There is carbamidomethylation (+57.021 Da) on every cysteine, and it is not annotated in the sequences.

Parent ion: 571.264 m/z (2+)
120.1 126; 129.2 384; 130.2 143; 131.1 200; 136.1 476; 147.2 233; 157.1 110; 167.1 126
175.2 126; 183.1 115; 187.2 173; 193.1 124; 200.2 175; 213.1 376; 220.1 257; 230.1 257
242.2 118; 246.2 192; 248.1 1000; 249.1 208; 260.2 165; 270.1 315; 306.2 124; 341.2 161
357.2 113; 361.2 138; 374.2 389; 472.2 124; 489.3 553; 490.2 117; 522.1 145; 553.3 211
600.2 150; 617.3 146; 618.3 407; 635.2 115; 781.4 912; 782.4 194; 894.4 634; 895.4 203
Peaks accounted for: y1 +K (147.2) | y2 +I (260.2) | y3 +N (374.2) | y4 +N[Deamidated] (489.3) | y5 +E (618.3) | y6 +Y (781.4) | y7 +I (894.4) | b2 +SC (248.1) | b3 +I (361.2) | y1-H2O (129.2) | y2-H2O (242.2) | y3-NH3 (357.2) | b2-H2O (230.1) | b5-H2O (635.2) | a2 (220.1) | imm Y (136.1) | y4 iso1 (490.2) | y6 iso1 (782.4) | y7 iso1 (895.4)
Ranked matches:
1) SCIYEN[Deamidated]NIK, high, 95%
PTMs: deamidation on N6 | Formula: C48H76N12O18S | Calculated monoisotopic mass: 1140.5121 Da | Intensity explained: 65% | Bonds covered: 7 of 8 | Precursor neutral mass: 1140.513 Da | Residues whose order the peaks leave open: S1-C2

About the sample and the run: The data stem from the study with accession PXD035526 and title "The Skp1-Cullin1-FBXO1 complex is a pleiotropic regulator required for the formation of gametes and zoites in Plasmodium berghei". The analysed material came from Plasmodium berghei anka. Sample details: strain: ANKA; extract: anti-HA co-immunoprecipitation. MS2 resolution: low (0.5 m/z tolerance).